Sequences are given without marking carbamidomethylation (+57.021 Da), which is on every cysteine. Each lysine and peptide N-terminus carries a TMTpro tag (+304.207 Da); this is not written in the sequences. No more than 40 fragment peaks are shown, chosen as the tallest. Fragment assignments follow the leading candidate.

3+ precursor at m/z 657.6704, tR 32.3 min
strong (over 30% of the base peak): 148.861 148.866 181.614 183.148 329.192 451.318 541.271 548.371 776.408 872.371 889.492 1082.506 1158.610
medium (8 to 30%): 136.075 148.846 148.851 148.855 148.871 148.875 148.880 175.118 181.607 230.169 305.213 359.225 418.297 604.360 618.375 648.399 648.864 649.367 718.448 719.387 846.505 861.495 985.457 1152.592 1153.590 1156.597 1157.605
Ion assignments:
y1	175.118
y3	329.192
y5	541.271
y8	872.371
y9	985.457
y10	1082.506
b1	418.297
b3	604.360
b4	719.387
b5	776.408
b6	889.492
a6	861.495
intact tag	305.213
Possible peptides:
#1 LGEN(+0.98)GLPISEDPDGPR	0.99
Modified residues: deamidation on N4; Formula: C78[13C]7H136N20[15N]2O31; Calculated mass: 1969.9917 Da; Mass error: -1.2 ppm; Share of listed intensity explained: 47%; Bonds covered: 10 of 15; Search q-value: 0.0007; Taxon: Homo sapiens; Order not fixed by the main ion series: G2-E3, S9-D11, P12-D13, G14-P15

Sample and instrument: Taxon: Homo sapiens. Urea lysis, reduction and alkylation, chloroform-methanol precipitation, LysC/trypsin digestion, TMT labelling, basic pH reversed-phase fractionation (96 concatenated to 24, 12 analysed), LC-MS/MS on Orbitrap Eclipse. Protein cleavage by trypsin. Fragment spectra were generated by HCD and measured on Orbitrap Eclipse.